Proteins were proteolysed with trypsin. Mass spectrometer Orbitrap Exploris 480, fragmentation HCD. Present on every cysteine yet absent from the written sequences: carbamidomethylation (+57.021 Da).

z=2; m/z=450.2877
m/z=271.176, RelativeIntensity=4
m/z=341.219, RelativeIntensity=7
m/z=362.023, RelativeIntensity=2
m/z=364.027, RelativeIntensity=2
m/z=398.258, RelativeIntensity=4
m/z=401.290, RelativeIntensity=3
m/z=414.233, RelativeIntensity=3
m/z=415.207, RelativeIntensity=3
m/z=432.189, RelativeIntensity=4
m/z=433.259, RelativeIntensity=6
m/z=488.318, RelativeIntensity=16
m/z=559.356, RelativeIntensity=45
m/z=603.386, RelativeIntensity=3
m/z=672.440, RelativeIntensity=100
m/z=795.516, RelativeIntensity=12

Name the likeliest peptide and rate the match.
NILASILR - secure

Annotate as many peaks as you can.
401.290 y3+, 488.318 y4+, 559.356 y5+, 672.440 y6+, 341.219 b3+, 271.176 y2-NH3+